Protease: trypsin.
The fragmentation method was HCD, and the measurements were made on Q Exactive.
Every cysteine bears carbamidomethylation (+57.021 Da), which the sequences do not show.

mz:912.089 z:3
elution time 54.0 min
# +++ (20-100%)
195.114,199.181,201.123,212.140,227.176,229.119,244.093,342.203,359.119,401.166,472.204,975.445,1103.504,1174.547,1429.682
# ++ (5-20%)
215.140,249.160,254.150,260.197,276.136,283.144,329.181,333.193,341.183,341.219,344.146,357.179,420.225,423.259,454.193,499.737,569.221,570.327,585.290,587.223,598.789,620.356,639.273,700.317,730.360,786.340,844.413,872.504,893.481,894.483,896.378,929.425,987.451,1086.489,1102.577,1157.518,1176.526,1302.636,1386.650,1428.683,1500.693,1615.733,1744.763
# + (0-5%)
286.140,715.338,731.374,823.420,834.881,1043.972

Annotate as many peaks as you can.
199.181 is a2+ | 201.123 is internal LD-CO | 227.176 is b2+ | 229.119 is internal LD | 244.093 is internal DAG | 260.197 is y2+ | 276.136 is internal M(ox)K | 286.140 is internal GDL | 342.203 is b3+ | 344.146 is internal DLD | 357.179 is internal LDAG | 359.119 is internal DAGD | 401.166 is internal GDLD | 423.259 is y3+ | 570.327 is y4+ | 585.290 is b6+ | 730.360 is y5+ | 896.378 is y14-NH3++ | 975.445 is y7+ | 1103.504 is y8+ | 1157.518 is y9-NH3+ | 1174.547 is y9+ | 1302.636 is y10+ | 1500.693 is y12-CH4SO+ | 1615.733 is y13-CH4SO+ | 1744.763 is y14-CH4SO+

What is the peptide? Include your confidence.
LLDAGDLDIEDDM(ox)KAQMNCFYLK
Confidence: 99%

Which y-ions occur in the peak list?
y2, y3, y4, y5, y7, y8, y9 and y10.